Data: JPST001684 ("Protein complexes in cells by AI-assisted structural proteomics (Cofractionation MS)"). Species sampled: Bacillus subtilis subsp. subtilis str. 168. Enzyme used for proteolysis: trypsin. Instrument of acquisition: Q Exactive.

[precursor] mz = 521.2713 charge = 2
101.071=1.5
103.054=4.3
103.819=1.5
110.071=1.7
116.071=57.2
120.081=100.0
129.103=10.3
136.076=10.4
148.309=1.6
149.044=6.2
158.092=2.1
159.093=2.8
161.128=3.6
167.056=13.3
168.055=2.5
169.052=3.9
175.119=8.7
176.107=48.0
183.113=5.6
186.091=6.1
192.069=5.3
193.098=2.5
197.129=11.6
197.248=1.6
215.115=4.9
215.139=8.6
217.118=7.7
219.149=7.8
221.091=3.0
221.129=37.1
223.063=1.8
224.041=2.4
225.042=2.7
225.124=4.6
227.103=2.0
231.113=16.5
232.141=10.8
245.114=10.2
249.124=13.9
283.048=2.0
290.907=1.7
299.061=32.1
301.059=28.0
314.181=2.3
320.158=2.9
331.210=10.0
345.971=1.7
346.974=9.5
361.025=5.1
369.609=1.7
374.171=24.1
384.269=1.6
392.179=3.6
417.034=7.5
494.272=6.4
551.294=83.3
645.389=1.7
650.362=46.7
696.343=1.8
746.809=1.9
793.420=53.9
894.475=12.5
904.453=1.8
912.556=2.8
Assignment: FTE[Methyl]VGYVGR - 0.90
Modifications: methylation on E3; Calculated monoisotopic mass: 1040.5291 Da; From protein: ATP-dependent protease ATPase subunit ClpY (clpY, P39778); Protein positions: 88-96; Protein's organism: Bacillus subtilis; Stretches of unproven order: none
Peaks accounted for: 175.119 -> y1; 232.141 -> y2; 331.210 -> y3; 494.272 -> y4; 551.294 -> y5; 650.362 -> y6; 793.420 -> y7; 894.475 -> y8; 249.124 -> b2; 392.179 -> b3; 158.092 -> y1-NH3; 215.115 -> y2-NH3; 314.181 -> y3-NH3; 231.113 -> b2-H2O; 374.171 -> b3-H2O; 221.129 -> a2; 193.098 -> internal GY-CO; 217.118 -> internal TE[Methyl]-CO; 221.091 -> internal GY; 227.103 -> internal TE[Methyl]-H2O; 245.114 -> internal TE[Methyl]; 320.158 -> internal VGY; 120.081 -> immonium F; 136.076 -> immonium Y